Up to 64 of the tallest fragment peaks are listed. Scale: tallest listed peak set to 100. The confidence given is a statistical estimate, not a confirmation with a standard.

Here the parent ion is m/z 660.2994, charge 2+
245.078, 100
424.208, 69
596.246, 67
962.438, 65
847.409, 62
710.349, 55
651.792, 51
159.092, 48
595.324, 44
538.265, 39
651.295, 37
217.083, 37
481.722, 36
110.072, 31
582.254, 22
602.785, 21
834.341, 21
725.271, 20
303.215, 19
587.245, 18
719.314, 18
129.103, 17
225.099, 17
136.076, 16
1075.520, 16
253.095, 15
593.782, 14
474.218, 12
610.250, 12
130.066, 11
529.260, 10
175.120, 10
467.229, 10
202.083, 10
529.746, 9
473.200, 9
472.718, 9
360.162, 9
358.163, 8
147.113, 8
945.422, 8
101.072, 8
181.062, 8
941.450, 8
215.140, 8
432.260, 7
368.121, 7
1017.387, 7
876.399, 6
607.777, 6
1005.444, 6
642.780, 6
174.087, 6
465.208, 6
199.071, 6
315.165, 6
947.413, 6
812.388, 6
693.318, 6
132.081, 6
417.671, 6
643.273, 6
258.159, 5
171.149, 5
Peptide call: NSLESYAFNM[Oxidation]K
Probability correct: 90%
Elemental formula: C57H86N14O20S
Matched intensity: 13%
Source protein: Heat shock cognate 71 kDa protein (HSPA8, P11142)
Measured neutral mass: 1318.584 Da
Stretches of unproven order: N1-S2, S5-M10
Identified fragments: 651.792: precursor-17^2; 651.295: precursor-18^2; 129.103: y1-18; 136.076: Y immonium; 202.083: b2; 147.113: y1; 876.399: y7; 1005.444: y8; 174.087: a2; 315.165: b3

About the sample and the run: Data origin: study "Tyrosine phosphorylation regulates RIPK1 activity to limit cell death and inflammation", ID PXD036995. Species: Homo sapiens. Sample details: strain: HEK293T; material: cells; genotype: overexpression of Flag-tagged human RIPK1; treatment: anti-Flag pull-down of Flag-RIPK1; extract: anti-Flag immunoprecipitate, in-gel tryptic digest. Protein digestion was performed with trypsin. Fragmentation by HCD; spectra measured on Orbitrap Fusion.